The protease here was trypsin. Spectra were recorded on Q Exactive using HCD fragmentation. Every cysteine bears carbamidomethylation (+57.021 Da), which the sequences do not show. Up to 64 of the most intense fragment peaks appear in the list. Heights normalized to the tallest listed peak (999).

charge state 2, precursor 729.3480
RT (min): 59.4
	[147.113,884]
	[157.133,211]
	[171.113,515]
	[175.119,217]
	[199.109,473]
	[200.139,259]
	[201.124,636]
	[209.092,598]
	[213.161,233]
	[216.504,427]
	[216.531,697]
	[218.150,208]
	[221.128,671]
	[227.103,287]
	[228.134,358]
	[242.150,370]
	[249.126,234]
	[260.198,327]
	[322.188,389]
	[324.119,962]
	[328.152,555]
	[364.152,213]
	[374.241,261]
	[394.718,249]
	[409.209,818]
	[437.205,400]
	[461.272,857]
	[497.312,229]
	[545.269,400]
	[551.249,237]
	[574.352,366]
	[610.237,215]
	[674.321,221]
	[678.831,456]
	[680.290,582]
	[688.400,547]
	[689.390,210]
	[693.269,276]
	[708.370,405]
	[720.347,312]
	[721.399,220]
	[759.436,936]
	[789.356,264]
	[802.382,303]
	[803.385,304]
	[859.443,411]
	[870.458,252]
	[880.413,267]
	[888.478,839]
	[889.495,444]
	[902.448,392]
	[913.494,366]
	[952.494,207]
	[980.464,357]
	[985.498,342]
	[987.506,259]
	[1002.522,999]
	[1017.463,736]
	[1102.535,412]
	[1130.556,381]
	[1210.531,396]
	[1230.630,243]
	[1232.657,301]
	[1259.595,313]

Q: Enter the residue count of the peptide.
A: 12 residues in total.

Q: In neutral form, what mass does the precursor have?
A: The calculation (m/z − 1.00728) × 2 returns 1456.681 Da.

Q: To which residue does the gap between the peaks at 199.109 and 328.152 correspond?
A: They sit 129.043 apart, and that matches glutamate (E) (residue mass 129.043).

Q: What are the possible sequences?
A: TPELN[+0.9840]LDQFHDK
Chance of being right: 0.98

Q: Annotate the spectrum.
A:
147.113,y1
674.321,y5
789.356,y6
902.448,y7
1017.463,y8
1130.556,y9
1259.595,y10
678.831,y11 2+
199.109,b2
328.152,b3
171.113,a2
720.347,prec-H2O 2+

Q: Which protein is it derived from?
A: Calnexin (CANX, A7Z066), residues 172 to 183.

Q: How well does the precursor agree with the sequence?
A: Error -1.4 ppm vs. calculated m/z 729.3490.

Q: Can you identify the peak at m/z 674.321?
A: The ion observed at m/z 674.321 is y5. It represents the last 5 residues (QFHDK), charge 1+.